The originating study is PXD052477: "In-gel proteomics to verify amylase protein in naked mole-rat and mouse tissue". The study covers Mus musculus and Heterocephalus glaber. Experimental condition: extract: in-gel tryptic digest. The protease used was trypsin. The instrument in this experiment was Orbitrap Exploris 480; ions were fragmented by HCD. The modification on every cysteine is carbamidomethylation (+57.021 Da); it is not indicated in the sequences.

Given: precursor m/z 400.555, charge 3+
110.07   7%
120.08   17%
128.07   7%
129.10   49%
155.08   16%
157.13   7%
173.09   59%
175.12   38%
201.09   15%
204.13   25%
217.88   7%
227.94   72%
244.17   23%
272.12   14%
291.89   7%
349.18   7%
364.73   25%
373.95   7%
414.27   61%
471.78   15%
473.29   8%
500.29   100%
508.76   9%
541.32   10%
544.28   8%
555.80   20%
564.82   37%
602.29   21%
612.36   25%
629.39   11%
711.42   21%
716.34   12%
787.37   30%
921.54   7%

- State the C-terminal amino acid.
  R, that is, arginine.

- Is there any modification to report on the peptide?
  Modifications to report: none.

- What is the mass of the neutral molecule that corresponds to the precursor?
  In daltons, 1198.643, from (m/z − 1.00728) × 3.

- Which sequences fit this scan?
    AEGDVVALNRR: very strong

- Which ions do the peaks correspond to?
  500.29: y9++
414.27: y7++
173.09: a2+
175.12: y1+
564.82: y10++
364.73: y6++
612.36: y5-NH3+
711.42: y6-NH3+
555.80: y10-H2O++
471.78: y8++
201.09: b2+
272.12: internal GDV
629.39: y5+
541.32: y4-NH3+

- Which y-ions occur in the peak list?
  y1, y5, y6, y7, y8, y9 and y10.

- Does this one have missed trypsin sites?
  The missed-cleavage count is 1, with no cut after R10.